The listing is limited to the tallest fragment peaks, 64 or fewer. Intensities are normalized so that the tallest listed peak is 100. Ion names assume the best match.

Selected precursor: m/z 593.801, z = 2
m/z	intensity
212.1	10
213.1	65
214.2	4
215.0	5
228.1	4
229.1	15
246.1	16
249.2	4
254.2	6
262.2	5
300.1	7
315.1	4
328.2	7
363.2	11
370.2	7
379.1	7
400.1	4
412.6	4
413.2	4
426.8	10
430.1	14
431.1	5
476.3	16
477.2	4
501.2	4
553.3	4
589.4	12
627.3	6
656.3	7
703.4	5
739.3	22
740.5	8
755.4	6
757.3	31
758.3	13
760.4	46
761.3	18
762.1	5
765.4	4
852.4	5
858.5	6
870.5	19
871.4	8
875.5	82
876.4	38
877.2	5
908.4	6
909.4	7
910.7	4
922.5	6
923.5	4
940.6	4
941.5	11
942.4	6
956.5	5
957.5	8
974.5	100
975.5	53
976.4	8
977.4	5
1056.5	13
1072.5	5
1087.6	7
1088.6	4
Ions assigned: 246.1 [y2]; 315.1 [b3]; 656.3 [b6]; 870.5 [b8]; 941.5 [b9]; 228.1 [y2-H2O]; 229.1 [y2-NH3]; 300.1 [y3-NH3]; 852.4 [b8-H2O]; 426.8 [b8-H2O^2]; 430.1 [b4 or y4]; 739.3 [y7-H2O or b7-H2O]; 757.3 [y7 or b7]; 871.4 [b8 M+1]; 942.4 [b9 M+1]
Peptide: DAKDPETLANL
Confidence: 99%
Mods: none
Calculated mass: 1185.5877 Da
Explained intensity: 21%
Measured neutral mass: 1185.587 Da
Order taken from the database: D1-K3, D4-E6, T7-L8, N10-L11

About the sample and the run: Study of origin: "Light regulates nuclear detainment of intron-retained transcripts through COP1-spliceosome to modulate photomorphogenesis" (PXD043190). The origin of the sample is Arabidopsis thaliana. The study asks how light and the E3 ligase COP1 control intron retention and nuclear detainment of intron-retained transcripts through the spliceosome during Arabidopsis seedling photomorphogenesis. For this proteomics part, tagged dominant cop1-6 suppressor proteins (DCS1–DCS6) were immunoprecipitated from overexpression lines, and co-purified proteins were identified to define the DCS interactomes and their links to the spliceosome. Immunoprecipitation of tagged DCS proteins, on-bead Lys-C/trypsin digestion, StageTip cleanup; Easy-nLC 1200 with a 35 cm C18 column, 75 min gradient; Orbitrap Eclipse DDA with HCD fragmentation and ion-trap MS2. Digestion enzyme: trypsin. Fragmented by HCD. Fragment m/z values are accurate only to about 0.5.